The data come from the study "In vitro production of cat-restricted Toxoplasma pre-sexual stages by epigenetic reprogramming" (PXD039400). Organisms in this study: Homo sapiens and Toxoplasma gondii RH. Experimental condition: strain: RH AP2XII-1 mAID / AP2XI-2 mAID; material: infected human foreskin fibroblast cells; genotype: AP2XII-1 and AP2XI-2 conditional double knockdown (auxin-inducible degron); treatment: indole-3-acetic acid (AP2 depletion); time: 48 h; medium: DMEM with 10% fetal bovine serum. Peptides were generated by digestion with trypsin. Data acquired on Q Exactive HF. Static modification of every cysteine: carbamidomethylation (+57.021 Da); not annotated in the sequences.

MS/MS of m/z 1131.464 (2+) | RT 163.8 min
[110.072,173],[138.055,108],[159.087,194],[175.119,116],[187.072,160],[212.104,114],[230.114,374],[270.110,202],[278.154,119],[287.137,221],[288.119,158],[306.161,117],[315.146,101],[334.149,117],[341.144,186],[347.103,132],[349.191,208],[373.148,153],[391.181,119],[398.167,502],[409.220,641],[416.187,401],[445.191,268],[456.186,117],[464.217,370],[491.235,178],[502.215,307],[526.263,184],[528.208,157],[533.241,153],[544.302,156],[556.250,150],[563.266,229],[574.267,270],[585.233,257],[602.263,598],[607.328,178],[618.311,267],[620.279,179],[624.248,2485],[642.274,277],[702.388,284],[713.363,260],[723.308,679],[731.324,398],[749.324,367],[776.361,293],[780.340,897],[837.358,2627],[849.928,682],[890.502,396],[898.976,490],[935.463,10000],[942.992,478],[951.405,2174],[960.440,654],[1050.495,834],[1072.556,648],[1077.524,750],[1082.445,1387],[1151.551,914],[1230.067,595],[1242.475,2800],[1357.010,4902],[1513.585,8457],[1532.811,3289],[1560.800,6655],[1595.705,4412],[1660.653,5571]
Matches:
1) GETQWFGVDCMNGGVCDAMK | 99%
PTMs: only the fixed ones
Formula: C93H140N26O32S4
Theoretical neutral mass: 2260.9010 Da
Intensity explained: 42%
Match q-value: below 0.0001
Taxon: Toxoplasma gondii
Measured neutral mass: 2260.913 Da
Order not shown by the fragments: G1-E2, Q4-W5, G7-D9, G14-V15, M19-K20
Assigned peaks: 187.072 is b2 | 212.104 is internal TQ-H2O | 230.114 is internal TQ | 270.110 is b3-H2O | 278.154 is y2 | 288.119 is b3 | 315.146 is internal QW | 347.103 is internal CDA | 349.191 is y3 | 398.167 is b4-H2O | 464.217 is y4 | 563.266 is internal TQWF | 585.233 is b5-NH3 | 602.263 is b5 | 624.248 is y5 | 731.324 is b6-H2O | 749.324 is b6 | 780.340 is y7 | 837.358 is y8 | 951.405 is y9 | 1082.445 is y10 | 1242.475 is y11 | 1513.585 is y14 | 1660.653 is y15